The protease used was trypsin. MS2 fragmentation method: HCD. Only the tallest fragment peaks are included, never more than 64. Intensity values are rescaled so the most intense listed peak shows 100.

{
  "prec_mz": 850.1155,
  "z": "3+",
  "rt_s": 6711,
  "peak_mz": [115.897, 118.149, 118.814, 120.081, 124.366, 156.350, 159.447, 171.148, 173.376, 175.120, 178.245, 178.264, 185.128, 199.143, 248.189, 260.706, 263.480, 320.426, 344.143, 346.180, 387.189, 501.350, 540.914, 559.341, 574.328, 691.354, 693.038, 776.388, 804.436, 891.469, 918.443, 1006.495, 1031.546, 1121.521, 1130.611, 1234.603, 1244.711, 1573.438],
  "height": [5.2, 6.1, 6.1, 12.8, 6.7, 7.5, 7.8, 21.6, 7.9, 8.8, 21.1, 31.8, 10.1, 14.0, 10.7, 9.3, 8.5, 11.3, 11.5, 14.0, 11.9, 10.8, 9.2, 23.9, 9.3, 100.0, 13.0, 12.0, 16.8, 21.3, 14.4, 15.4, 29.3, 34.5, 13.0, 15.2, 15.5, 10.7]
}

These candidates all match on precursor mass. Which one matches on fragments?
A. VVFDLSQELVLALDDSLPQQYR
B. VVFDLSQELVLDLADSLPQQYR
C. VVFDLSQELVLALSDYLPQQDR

A
The matched b and y ions number 13 for A, 11 for B and 8 for C.

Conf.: near certain, 99%
Peak annotations:
120.081 Imm-F
171.148 a2
175.120 y1
185.128 int(LA)
199.143 b2
344.143 int(LDD)
346.180 y5++
574.328 b5
691.354 y5
804.436 y6
891.469 y7
918.443 b8
1006.495 y8
1031.546 b9
1121.521 y9
1130.611 b10
1234.603 y10